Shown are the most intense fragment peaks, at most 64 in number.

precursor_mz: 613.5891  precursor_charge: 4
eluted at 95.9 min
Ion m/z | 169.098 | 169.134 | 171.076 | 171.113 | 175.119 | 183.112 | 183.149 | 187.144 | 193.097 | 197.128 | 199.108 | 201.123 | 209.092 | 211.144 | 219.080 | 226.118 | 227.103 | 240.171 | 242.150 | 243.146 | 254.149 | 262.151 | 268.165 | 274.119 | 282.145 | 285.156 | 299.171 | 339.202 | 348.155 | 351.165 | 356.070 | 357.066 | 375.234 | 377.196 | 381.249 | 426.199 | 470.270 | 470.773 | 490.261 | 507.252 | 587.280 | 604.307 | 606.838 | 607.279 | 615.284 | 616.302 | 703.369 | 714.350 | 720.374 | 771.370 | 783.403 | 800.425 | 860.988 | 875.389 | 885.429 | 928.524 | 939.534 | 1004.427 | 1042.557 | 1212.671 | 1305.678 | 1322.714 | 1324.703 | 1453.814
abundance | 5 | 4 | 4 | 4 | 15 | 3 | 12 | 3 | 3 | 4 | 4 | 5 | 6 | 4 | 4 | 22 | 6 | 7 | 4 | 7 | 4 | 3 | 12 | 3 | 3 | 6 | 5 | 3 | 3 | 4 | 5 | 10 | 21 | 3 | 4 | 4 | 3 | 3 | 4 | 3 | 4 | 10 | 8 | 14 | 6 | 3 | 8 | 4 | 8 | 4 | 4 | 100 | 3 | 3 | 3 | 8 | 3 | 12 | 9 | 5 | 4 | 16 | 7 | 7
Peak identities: 169.134 (internal PV-28), 171.113 (b2), 175.119 (y1), 183.112 (internal LS-18), 183.149 (internal PI-28), 197.128 (internal PV), 201.123 (internal LS), 211.144 (internal PI), 242.150 (internal LQ), 243.146 (internal NK), 254.149 (internal VGP), 262.151 (y2), 268.165 (internal GPI), 285.156 (b3), 299.171 (internal LQG), 348.155 (internal FEA), 375.234 (y3), 381.249 (internal GPIL), 426.199 (internal PVND), 490.261 (y4), 587.280 (y5-17), 604.307 (y5), 606.838 (y11^2), 703.369 (y6), 714.350 (b7-17), 771.370 (b8-17), 783.403 (y7-17), 800.425 (y7), 860.988 (y16^2), 928.524 (y8), 1042.557 (y9), 1212.671 (y11), 1322.714 (y12-18), 1453.814 (y13)
Leading candidate: LGNFEAVGPILQGLNKPVNDLSR
Confidence in the match: 99%
Alternative assignments: nothing close
Modifications: none
Formula: C109H179N31O33
Mass error: -0.4 ppm
Explained intensity: 65%
Bonds covered: 14 of 22
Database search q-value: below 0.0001
Protein: Phosphate acetyltransferase (pta, A0A0B6AW92)
Location: 282-304
Neutral mass: 2450.327 Da
Order not fixed by the main ion series: L1-G2, F4-V7, G8-I10, L11-Q12, G13-L14

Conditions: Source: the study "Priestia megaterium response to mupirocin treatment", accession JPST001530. The sample was taken from Priestia megaterium NBRC 15308 = ATCC 14581. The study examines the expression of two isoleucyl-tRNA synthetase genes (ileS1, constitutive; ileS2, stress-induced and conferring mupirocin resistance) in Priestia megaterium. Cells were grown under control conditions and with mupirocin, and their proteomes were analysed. Protein digestion was performed with trypsin. The mass spectrometer was Q Exactive.